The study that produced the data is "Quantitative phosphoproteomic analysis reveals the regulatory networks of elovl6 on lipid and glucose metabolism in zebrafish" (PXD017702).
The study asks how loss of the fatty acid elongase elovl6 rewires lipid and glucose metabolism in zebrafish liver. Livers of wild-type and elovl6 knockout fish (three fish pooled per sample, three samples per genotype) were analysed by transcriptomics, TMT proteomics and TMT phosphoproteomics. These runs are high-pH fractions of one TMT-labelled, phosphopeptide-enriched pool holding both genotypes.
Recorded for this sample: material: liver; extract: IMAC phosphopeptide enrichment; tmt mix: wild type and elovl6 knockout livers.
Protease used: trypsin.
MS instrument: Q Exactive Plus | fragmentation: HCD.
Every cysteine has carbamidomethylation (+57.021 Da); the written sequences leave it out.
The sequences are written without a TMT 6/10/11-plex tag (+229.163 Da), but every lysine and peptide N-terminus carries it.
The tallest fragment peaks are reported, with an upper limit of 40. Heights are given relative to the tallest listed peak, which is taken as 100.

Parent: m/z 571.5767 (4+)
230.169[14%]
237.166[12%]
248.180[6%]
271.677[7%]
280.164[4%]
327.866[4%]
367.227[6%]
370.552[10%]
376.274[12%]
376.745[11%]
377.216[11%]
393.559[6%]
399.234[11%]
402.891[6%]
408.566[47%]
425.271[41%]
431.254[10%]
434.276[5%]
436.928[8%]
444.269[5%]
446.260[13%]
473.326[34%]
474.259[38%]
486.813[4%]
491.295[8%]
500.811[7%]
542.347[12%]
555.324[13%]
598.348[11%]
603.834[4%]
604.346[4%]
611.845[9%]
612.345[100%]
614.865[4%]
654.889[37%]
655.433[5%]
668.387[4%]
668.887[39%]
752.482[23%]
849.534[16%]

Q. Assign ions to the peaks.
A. 376.274 = y1; 473.326 = y2; 237.166 = y2++; 474.259 = y6++; 367.227 = b1; 491.295 = b5++; 327.866 = b5+++; 555.324 = b6++; 370.552 = b6+++; 612.345 = b7++; 408.566 = b7+++; 668.887 = b8++; 446.260 = b8+++; 542.347 = y3-H3PO4; 271.677 = y3-H3PO4++; 655.433 = y4-H3PO4; 752.482 = y5-H3PO4; 376.745 = y5-H3PO4++; 849.534 = y6-H3PO4; 425.271 = y6-H3PO4++; 603.834 = b7-NH3++; 230.169 = cleaved tag

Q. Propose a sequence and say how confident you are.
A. HAGKEQNIPPIS(+79.97)PK 99%